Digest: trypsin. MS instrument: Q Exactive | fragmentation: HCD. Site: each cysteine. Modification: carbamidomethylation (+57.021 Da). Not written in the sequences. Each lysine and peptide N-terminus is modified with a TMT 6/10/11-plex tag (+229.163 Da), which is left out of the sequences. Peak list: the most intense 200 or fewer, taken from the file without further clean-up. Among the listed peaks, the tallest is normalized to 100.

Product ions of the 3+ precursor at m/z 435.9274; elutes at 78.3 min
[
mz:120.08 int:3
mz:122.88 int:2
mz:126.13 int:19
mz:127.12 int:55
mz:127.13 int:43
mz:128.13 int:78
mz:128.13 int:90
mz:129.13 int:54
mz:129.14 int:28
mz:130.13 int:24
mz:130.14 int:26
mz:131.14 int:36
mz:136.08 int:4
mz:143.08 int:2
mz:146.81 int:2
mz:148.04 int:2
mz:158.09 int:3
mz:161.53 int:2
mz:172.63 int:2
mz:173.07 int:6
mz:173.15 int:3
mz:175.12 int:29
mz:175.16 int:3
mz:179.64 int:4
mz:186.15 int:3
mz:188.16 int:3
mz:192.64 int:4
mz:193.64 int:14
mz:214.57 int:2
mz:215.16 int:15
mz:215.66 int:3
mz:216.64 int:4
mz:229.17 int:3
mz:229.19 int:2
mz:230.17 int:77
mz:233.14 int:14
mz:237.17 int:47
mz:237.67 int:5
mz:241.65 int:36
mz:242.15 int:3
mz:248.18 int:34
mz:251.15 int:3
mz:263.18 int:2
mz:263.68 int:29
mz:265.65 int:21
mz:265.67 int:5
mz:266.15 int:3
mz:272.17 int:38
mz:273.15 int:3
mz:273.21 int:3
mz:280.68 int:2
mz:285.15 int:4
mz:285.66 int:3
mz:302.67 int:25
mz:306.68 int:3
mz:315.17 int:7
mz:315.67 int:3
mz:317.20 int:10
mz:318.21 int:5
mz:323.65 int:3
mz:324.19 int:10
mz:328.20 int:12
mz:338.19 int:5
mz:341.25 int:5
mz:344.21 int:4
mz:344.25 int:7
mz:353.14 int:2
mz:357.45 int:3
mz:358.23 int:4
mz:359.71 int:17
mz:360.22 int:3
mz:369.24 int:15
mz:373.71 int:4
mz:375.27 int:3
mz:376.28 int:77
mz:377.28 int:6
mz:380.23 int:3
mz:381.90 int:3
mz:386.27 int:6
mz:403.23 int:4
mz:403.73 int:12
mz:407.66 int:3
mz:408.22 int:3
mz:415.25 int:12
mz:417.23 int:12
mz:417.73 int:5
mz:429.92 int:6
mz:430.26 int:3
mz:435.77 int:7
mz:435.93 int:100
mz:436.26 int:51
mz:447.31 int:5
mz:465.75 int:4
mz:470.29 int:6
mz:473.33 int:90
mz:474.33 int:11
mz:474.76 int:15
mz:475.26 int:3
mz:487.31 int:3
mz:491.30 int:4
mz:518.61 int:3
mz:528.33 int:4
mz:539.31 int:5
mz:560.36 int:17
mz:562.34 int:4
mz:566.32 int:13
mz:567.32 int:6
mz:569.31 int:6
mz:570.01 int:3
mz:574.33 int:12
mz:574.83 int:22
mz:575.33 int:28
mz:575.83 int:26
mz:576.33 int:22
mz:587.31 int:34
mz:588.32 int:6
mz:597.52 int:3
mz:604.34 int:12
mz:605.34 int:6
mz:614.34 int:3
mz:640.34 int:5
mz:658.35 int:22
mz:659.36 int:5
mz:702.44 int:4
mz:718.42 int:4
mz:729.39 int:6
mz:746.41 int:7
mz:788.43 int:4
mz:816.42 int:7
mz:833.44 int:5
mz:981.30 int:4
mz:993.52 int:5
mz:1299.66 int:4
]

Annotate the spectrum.
376.28,y1
473.33,y2
237.17,y2²⁺
560.36,y3
280.68,y3²⁺
702.44,y5
386.27,b1
193.64,b1²⁺
604.34,b2
302.67,b2²⁺
338.19,b3²⁺
746.41,b4
373.71,b4²⁺
833.44,b5
417.23,b5²⁺
465.75,b6²⁺
272.17,y3-NH3²⁺
587.31,b2-NH3
658.35,b3-NH3
729.39,b4-NH3
816.42,b5-NH3
408.22,b5-H2O²⁺
718.42,a4
429.92,p-H2O³⁺
435.93,p³⁺
143.08,int. AA
230.17,tag ion
126.13,reporter ion
127.12,reporter ion
127.13,reporter ion
128.13,reporter ion
128.13,reporter ion
129.13,reporter ion
129.14,reporter ion
130.13,reporter ion
130.14,reporter ion
131.14,reporter ion
237.67,y2²⁺ M+1
377.28,y1 M+1
417.73,b5²⁺ M+1
430.26,p-H2O³⁺ M+1
436.26,p³⁺ M+1
474.33,y2 M+1
588.32,b2-NH3 M+1
605.34,b2 M+1
659.36,b3-NH3 M+1

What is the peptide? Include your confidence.
1. RW(diox)AASPK [fairly high, 90%]